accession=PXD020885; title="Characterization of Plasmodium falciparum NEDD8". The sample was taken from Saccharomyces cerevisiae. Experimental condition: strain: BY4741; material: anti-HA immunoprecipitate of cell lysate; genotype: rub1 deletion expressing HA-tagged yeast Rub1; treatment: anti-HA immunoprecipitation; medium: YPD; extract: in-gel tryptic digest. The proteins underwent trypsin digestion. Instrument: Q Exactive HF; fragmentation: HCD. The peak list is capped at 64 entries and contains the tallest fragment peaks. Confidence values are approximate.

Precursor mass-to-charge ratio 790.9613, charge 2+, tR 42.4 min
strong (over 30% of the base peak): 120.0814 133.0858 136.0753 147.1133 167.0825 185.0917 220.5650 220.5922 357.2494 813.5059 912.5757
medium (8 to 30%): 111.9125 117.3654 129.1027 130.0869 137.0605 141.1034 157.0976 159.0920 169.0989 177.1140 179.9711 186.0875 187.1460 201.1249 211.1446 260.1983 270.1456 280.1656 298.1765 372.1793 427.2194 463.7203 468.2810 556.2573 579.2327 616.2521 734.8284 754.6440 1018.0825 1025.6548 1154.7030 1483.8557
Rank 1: PSLEELVTIIEPLK
Confidence in the match: confident
Other candidates: -
Formula: C73H125N15O23
Calculated monoisotopic mass: 1579.9073 Da
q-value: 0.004
Source protein: Sulfite reductase [NADPH] flavoprotein component (MET10, P39692)
Position in protein: 802-815
Organism: Saccharomyces cerevisiae
Observed mass: 1579.908 Da
Residues the ladder does not order: T8-E11
Peak identities: 129.1027 [y1-H2O], 130.0869 [y1-NH3], 147.1133 [y1], 157.0976 [a2], 167.0825 [b2-H2O], 185.0917 [b2], 201.1249 [int(SL)], 211.1446 [int(PL)], 260.1983 [y2], 280.1656 [b3-H2O], 298.1765 [b3], 357.2494 [y3], 372.1793 [int(LEE)], 427.2194 [b4], 468.2810 [y4-H2O], 556.2573 [b5], 813.5059 [y7], 912.5757 [y8], 1025.6548 [y9], 1154.7030 [y10], 1483.8557 [y13]